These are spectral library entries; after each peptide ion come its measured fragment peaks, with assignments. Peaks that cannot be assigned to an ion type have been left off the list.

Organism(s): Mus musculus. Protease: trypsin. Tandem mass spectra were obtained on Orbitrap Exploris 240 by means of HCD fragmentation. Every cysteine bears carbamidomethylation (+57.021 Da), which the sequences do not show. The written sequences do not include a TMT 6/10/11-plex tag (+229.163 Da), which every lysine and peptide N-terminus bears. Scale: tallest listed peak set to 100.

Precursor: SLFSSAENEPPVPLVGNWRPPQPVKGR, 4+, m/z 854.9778
```text
mz: 120.081 RelativeIntensity: 16 assignment: F immonium
mz: 169.133 RelativeIntensity: 10 assignment: internal PV-CO
mz: 175.119 RelativeIntensity: 24 assignment: y(1)
mz: 183.149 RelativeIntensity: 8 assignment: internal PL-CO
mz: 195.112 RelativeIntensity: 8 assignment: internal PP
mz: 197.128 RelativeIntensity: 6 assignment: internal PV
mz: 201.087 RelativeIntensity: 5 assignment: internal AE
mz: 211.144 RelativeIntensity: 9 assignment: internal PL
mz: 226.082 RelativeIntensity: 12 assignment: internal EN-H2O
mz: 230.169 RelativeIntensity: 41 assignment: intact tag
mz: 244.092 RelativeIntensity: 12 assignment: internal EN
mz: 294.181 RelativeIntensity: 19 assignment: internal PPV
mz: 430.287 RelativeIntensity: 11 assignment: b(2)
mz: 577.356 RelativeIntensity: 16 assignment: b(3)
mz: 644.050 RelativeIntensity: 20 assignment: y(15)³⁺
mz: 644.384 RelativeIntensity: 31 assignment: y(15)³⁺ isotope
mz: 664.388 RelativeIntensity: 15 assignment: b(4)
mz: 709.419 RelativeIntensity: 5 assignment: y(17)³⁺
mz: 733.409 RelativeIntensity: 13 assignment: b(5)-H2O
mz: 741.773 RelativeIntensity: 23 assignment: y(18)³⁺
mz: 751.420 RelativeIntensity: 23 assignment: b(5)
mz: 794.461 RelativeIntensity: 6 assignment: a(6)
mz: 802.452 RelativeIntensity: 5 assignment: y(12)-NH3²⁺
mz: 804.445 RelativeIntensity: 6 assignment: b(6)-H2O
mz: 810.968 RelativeIntensity: 12 assignment: y(12)²⁺
mz: 822.458 RelativeIntensity: 26 assignment: b(6)
mz: 860.501 RelativeIntensity: 8 assignment: y(13)²⁺
mz: 917.043 RelativeIntensity: 5 assignment: y(14)²⁺
mz: 917.544 RelativeIntensity: 7 assignment: y(14)²⁺ isotope
mz: 923.505 RelativeIntensity: 5 assignment: a(7)
mz: 951.500 RelativeIntensity: 34 assignment: b(7)
mz: 957.058 RelativeIntensity: 20 assignment: y(15)-NH3²⁺
mz: 965.570 RelativeIntensity: 100 assignment: y(15)²⁺
mz: 1015.106 RelativeIntensity: 10 assignment: y(16)²⁺
mz: 1037.547 RelativeIntensity: 4 assignment: a(8)
mz: 1055.118 RelativeIntensity: 7 assignment: y(17)-NH3²⁺
mz: 1063.631 RelativeIntensity: 47 assignment: y(17)²⁺
mz: 1065.542 RelativeIntensity: 21 assignment: b(8)
mz: 1103.650 RelativeIntensity: 9 assignment: y(18)-NH3²⁺
mz: 1107.686 RelativeIntensity: 18 assignment: y(8)
mz: 1112.158 RelativeIntensity: 44 assignment: y(18)²⁺
mz: 1112.658 RelativeIntensity: 70 assignment: y(18)²⁺ isotope
mz: 1166.593 RelativeIntensity: 13 assignment: a(9)
mz: 1194.585 RelativeIntensity: 35 assignment: b(9)
```
Confidence: 99%

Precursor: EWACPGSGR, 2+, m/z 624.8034
```text
mz: 112.087 RelativeIntensity: 14 assignment: R-NH3 immonium
mz: 133.043 RelativeIntensity: 25 assignment: C(cam) immonium
mz: 155.082 RelativeIntensity: 10 assignment: internal PG
mz: 158.092 RelativeIntensity: 22 assignment: y(1)-NH3
mz: 159.092 RelativeIntensity: 8 assignment: W immonium
mz: 175.119 RelativeIntensity: 42 assignment: y(1)
mz: 215.114 RelativeIntensity: 11 assignment: y(2)-NH3
mz: 230.170 RelativeIntensity: 82 assignment: intact tag
mz: 232.140 RelativeIntensity: 7 assignment: y(2)
mz: 242.114 RelativeIntensity: 13 assignment: internal PGS
mz: 299.135 RelativeIntensity: 6 assignment: internal PGSG
mz: 302.146 RelativeIntensity: 9 assignment: y(3)-NH3
mz: 315.112 RelativeIntensity: 7 assignment: internal CPG
mz: 319.172 RelativeIntensity: 4 assignment: y(3)
mz: 331.218 RelativeIntensity: 42 assignment: a(1)
mz: 359.167 RelativeIntensity: 5 assignment: y(4)-NH3
mz: 359.213 RelativeIntensity: 77 assignment: b(1)
mz: 376.194 RelativeIntensity: 5 assignment: y(4)
mz: 402.144 RelativeIntensity: 5 assignment: internal CPGS
mz: 418.154 RelativeIntensity: 4 assignment: internal WAC
mz: 456.220 RelativeIntensity: 44 assignment: y(5)-NH3
mz: 473.247 RelativeIntensity: 54 assignment: y(5)
mz: 517.297 RelativeIntensity: 19 assignment: a(2)
mz: 545.292 RelativeIntensity: 49 assignment: b(2)
mz: 588.334 RelativeIntensity: 14 assignment: a(3)
mz: 615.798 RelativeIntensity: 19 assignment: precursor-H2O²⁺
mz: 616.250 RelativeIntensity: 14 assignment: y(6)-NH3
mz: 616.329 RelativeIntensity: 75 assignment: b(3)
mz: 633.277 RelativeIntensity: 27 assignment: y(6)
mz: 687.287 RelativeIntensity: 3 assignment: y(7)-NH3
mz: 704.314 RelativeIntensity: 43 assignment: y(7)
mz: 748.365 RelativeIntensity: 48 assignment: a(4)
mz: 776.359 RelativeIntensity: 100 assignment: b(4)
mz: 872.382 RelativeIntensity: 4 assignment: y(8)-H2O
mz: 873.369 RelativeIntensity: 5 assignment: y(8)-NH3
mz: 890.393 RelativeIntensity: 99 assignment: y(8)
mz: 930.436 RelativeIntensity: 15 assignment: b(6)
mz: 989.471 RelativeIntensity: 6 assignment: a(7)
mz: 1017.466 RelativeIntensity: 9 assignment: b(7)
```
Confidence: 99%

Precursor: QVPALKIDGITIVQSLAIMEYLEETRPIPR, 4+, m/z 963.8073
```text
mz: 112.087 RelativeIntensity: 8 assignment: R-NH3 immonium
mz: 136.075 RelativeIntensity: 7 assignment: Y immonium
mz: 175.119 RelativeIntensity: 22 assignment: y(1)
mz: 230.170 RelativeIntensity: 50 assignment: intact tag
mz: 255.145 RelativeIntensity: 9 assignment: y(2)-NH3
mz: 272.160 RelativeIntensity: 6 assignment: internal GIT
mz: 272.171 RelativeIntensity: 15 assignment: y(2)
mz: 330.233 RelativeIntensity: 14 assignment: a(1)
mz: 358.228 RelativeIntensity: 81 assignment: b(1)
mz: 370.232 RelativeIntensity: 25 assignment: y(6)²⁺
mz: 429.302 RelativeIntensity: 21 assignment: a(2)
mz: 434.753 RelativeIntensity: 13 assignment: y(7)²⁺
mz: 457.297 RelativeIntensity: 78 assignment: b(2)
mz: 482.308 RelativeIntensity: 32 assignment: y(4)
mz: 548.367 RelativeIntensity: 36 assignment: b(6)²⁺
mz: 604.909 RelativeIntensity: 18 assignment: b(7)²⁺
mz: 625.386 RelativeIntensity: 9 assignment: b(4)
mz: 637.347 RelativeIntensity: 21 assignment: y(10)²⁺
mz: 639.439 RelativeIntensity: 6 assignment: internal PALK
mz: 662.423 RelativeIntensity: 100 assignment: b(8)²⁺
mz: 690.934 RelativeIntensity: 25 assignment: b(9)²⁺
mz: 738.466 RelativeIntensity: 8 assignment: b(5)
mz: 739.456 RelativeIntensity: 12 assignment: y(6)
mz: 747.475 RelativeIntensity: 36 assignment: b(10)²⁺
mz: 767.387 RelativeIntensity: 8 assignment: y(12)²⁺
mz: 788.994 RelativeIntensity: 20 assignment: b(11)-H2O²⁺
mz: 797.999 RelativeIntensity: 43 assignment: b(11)²⁺
mz: 823.930 RelativeIntensity: 8 assignment: y(13)²⁺
mz: 845.536 RelativeIntensity: 14 assignment: b(12)-H2O²⁺
mz: 851.474 RelativeIntensity: 8 assignment: y(7)-NH3
mz: 854.541 RelativeIntensity: 44 assignment: b(12)²⁺
mz: 859.450 RelativeIntensity: 7 assignment: y(14)²⁺
mz: 867.550 RelativeIntensity: 18 assignment: internal PALKID
mz: 868.494 RelativeIntensity: 7 assignment: y(7)
mz: 904.075 RelativeIntensity: 36 assignment: b(13)²⁺
mz: 915.993 RelativeIntensity: 6 assignment: y(15)²⁺
mz: 959.304 RelativeIntensity: 8 assignment: precursor-H2O⁴⁺
mz: 959.555 RelativeIntensity: 13 assignment: precursor-NH3⁴⁺
mz: 959.804 RelativeIntensity: 27 assignment: precursor-NH3⁴⁺ isotope
mz: 968.104 RelativeIntensity: 19 assignment: b(14)²⁺
mz: 980.514 RelativeIntensity: 14 assignment: y(8)-NH3
mz: 1002.615 RelativeIntensity: 19 assignment: b(15)-H2O²⁺
mz: 1011.620 RelativeIntensity: 16 assignment: b(15)²⁺
mz: 1023.536 RelativeIntensity: 13 assignment: y(17)²⁺
mz: 1038.918 RelativeIntensity: 7 assignment: y(25)³⁺
mz: 1068.162 RelativeIntensity: 7 assignment: b(16)²⁺
mz: 1073.070 RelativeIntensity: 18 assignment: y(18)²⁺
mz: 1093.598 RelativeIntensity: 9 assignment: y(9)-NH3
mz: 1103.682 RelativeIntensity: 19 assignment: b(17)²⁺
mz: 1129.612 RelativeIntensity: 12 assignment: y(19)²⁺
mz: 1132.643 RelativeIntensity: 57 assignment: y(28)³⁺
mz: 1165.656 RelativeIntensity: 14 assignment: y(29)³⁺
mz: 1180.137 RelativeIntensity: 24 assignment: y(20)²⁺
mz: 1256.667 RelativeIntensity: 15 assignment: y(10)-NH3
mz: 1265.190 RelativeIntensity: 80 assignment: y(22)²⁺
mz: 1273.686 RelativeIntensity: 7 assignment: y(10)
mz: 1322.703 RelativeIntensity: 18 assignment: y(23)²⁺
mz: 1379.246 RelativeIntensity: 11 assignment: y(24)²⁺
mz: 1379.748 RelativeIntensity: 22 assignment: y(24)²⁺ isotope
mz: 1385.702 RelativeIntensity: 14 assignment: y(11)-NH3
mz: 1402.734 RelativeIntensity: 7 assignment: y(11)
mz: 1516.745 RelativeIntensity: 15 assignment: y(12)-NH3
mz: 1533.772 RelativeIntensity: 10 assignment: y(12)
mz: 1629.833 RelativeIntensity: 8 assignment: y(13)-NH3
mz: 1700.857 RelativeIntensity: 7 assignment: y(14)-NH3
```
Confidence: 99%

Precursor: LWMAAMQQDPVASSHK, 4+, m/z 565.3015
```text
mz: 110.071 RelativeIntensity: 31 assignment: H immonium
mz: 159.091 RelativeIntensity: 100 assignment: W immonium
mz: 230.170 RelativeIntensity: 93 assignment: intact tag
mz: 257.171 RelativeIntensity: 12 assignment: y(2)²⁺
mz: 315.259 RelativeIntensity: 18 assignment: a(1)
mz: 343.254 RelativeIntensity: 52 assignment: b(1)
mz: 344.203 RelativeIntensity: 9 assignment: y(4)²⁺
mz: 376.275 RelativeIntensity: 95 assignment: y(1)
mz: 379.722 RelativeIntensity: 36 assignment: y(5)²⁺
mz: 429.256 RelativeIntensity: 9 assignment: y(6)²⁺
mz: 477.782 RelativeIntensity: 52 assignment: y(7)²⁺
mz: 501.339 RelativeIntensity: 8 assignment: a(2)
mz: 513.334 RelativeIntensity: 31 assignment: y(2)
mz: 529.334 RelativeIntensity: 34 assignment: b(2)
mz: 535.295 RelativeIntensity: 14 assignment: y(8)²⁺
mz: 582.355 RelativeIntensity: 12 assignment: y(3)-H2O
mz: 600.362 RelativeIntensity: 17 assignment: y(3)
mz: 654.842 RelativeIntensity: 14 assignment: y(10)-NH3²⁺
mz: 660.373 RelativeIntensity: 55 assignment: b(3)
mz: 687.396 RelativeIntensity: 53 assignment: y(4)
mz: 731.411 RelativeIntensity: 85 assignment: b(4)
mz: 758.432 RelativeIntensity: 42 assignment: y(5)
mz: 774.453 RelativeIntensity: 13 assignment: a(5)
mz: 802.448 RelativeIntensity: 80 assignment: b(5)
mz: 857.503 RelativeIntensity: 9 assignment: y(6)
mz: 933.486 RelativeIntensity: 8 assignment: b(6)
mz: 954.558 RelativeIntensity: 25 assignment: y(7)
```
Confidence: 99%

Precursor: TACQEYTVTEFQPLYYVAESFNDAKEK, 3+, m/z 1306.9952
```text
mz: 120.081 RelativeIntensity: 50 assignment: F immonium
mz: 136.076 RelativeIntensity: 48 assignment: Y immonium
mz: 230.170 RelativeIntensity: 98 assignment: intact tag
mz: 330.166 RelativeIntensity: 25 assignment: internal VTE
mz: 374.207 RelativeIntensity: 50 assignment: internal PLY
mz: 376.275 RelativeIntensity: 33 assignment: y(1)
mz: 467.310 RelativeIntensity: 58 assignment: y(4)²⁺
mz: 537.269 RelativeIntensity: 21 assignment: internal PLYY
mz: 562.285 RelativeIntensity: 31 assignment: b(3)
mz: 690.338 RelativeIntensity: 33 assignment: b(4)
mz: 698.895 RelativeIntensity: 23 assignment: y(8)²⁺
mz: 798.935 RelativeIntensity: 19 assignment: y(10)²⁺
mz: 819.386 RelativeIntensity: 100 assignment: b(5)
mz: 862.575 RelativeIntensity: 26 assignment: y(3)
mz: 933.612 RelativeIntensity: 67 assignment: y(4)
mz: 982.449 RelativeIntensity: 87 assignment: b(6)
mz: 1011.528 RelativeIntensity: 22 assignment: y(13)²⁺
mz: 1065.487 RelativeIntensity: 33 assignment: b(7)-H2O
mz: 1083.495 RelativeIntensity: 87 assignment: b(7)
mz: 1116.598 RelativeIntensity: 31 assignment: y(15)²⁺
mz: 1162.683 RelativeIntensity: 26 assignment: y(6)
mz: 1164.557 RelativeIntensity: 22 assignment: b(8)-H2O
mz: 1182.567 RelativeIntensity: 76 assignment: b(8)
mz: 1283.612 RelativeIntensity: 38 assignment: b(9)
mz: 1309.752 RelativeIntensity: 25 assignment: y(7)
mz: 1396.783 RelativeIntensity: 53 assignment: y(8)
mz: 1412.656 RelativeIntensity: 52 assignment: b(10)
mz: 1525.825 RelativeIntensity: 32 assignment: y(9)
mz: 1559.726 RelativeIntensity: 41 assignment: b(11)
mz: 1596.866 RelativeIntensity: 48 assignment: y(10)
mz: 1687.783 RelativeIntensity: 43 assignment: b(12)
mz: 1695.931 RelativeIntensity: 33 assignment: y(11)
mz: 1859.001 RelativeIntensity: 19 assignment: y(12)
```
Confidence: 99%

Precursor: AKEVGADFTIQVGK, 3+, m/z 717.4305
```text
mz: 120.081 RelativeIntensity: 27 assignment: F immonium
mz: 200.139 RelativeIntensity: 5 assignment: internal QV-CO
mz: 228.134 RelativeIntensity: 4 assignment: internal QV
mz: 230.170 RelativeIntensity: 57 assignment: intact tag
mz: 242.149 RelativeIntensity: 9 assignment: internal IQ
mz: 376.275 RelativeIntensity: 33 assignment: y(1)
mz: 394.257 RelativeIntensity: 18 assignment: b(3)²⁺
mz: 433.297 RelativeIntensity: 66 assignment: y(2)
mz: 443.791 RelativeIntensity: 7 assignment: b(4)²⁺
mz: 472.301 RelativeIntensity: 8 assignment: b(5)²⁺
mz: 487.308 RelativeIntensity: 7 assignment: internal KE
mz: 507.820 RelativeIntensity: 8 assignment: b(6)²⁺
mz: 532.365 RelativeIntensity: 51 assignment: y(3)
mz: 565.334 RelativeIntensity: 100 assignment: b(7)²⁺
mz: 638.868 RelativeIntensity: 37 assignment: b(8)²⁺
mz: 642.413 RelativeIntensity: 5 assignment: y(4)-H2O
mz: 643.396 RelativeIntensity: 15 assignment: y(4)-NH3
mz: 660.424 RelativeIntensity: 42 assignment: y(4)
mz: 680.386 RelativeIntensity: 30 assignment: b(9)-H2O²⁺
mz: 689.392 RelativeIntensity: 48 assignment: b(9)²⁺
mz: 711.757 RelativeIntensity: 8 assignment: precursor-NH3³⁺
mz: 736.929 RelativeIntensity: 7 assignment: b(10)-H2O²⁺
mz: 737.430 RelativeIntensity: 7 assignment: b(10)-H2O²⁺ isotope
mz: 745.933 RelativeIntensity: 11 assignment: b(10)²⁺
mz: 773.508 RelativeIntensity: 21 assignment: y(5)
mz: 787.509 RelativeIntensity: 5 assignment: b(3)
mz: 809.963 RelativeIntensity: 14 assignment: b(11)²⁺
mz: 874.556 RelativeIntensity: 9 assignment: y(6)
mz: 886.575 RelativeIntensity: 4 assignment: b(4)
mz: 1014.635 RelativeIntensity: 4 assignment: b(6)
mz: 1021.623 RelativeIntensity: 10 assignment: y(7)
mz: 1129.661 RelativeIntensity: 14 assignment: b(7)
mz: 1258.714 RelativeIntensity: 4 assignment: b(8)-H2O
mz: 1276.734 RelativeIntensity: 46 assignment: b(8)
mz: 1359.770 RelativeIntensity: 4 assignment: b(9)-H2O
mz: 1377.778 RelativeIntensity: 8 assignment: b(9)
```
Confidence: 99%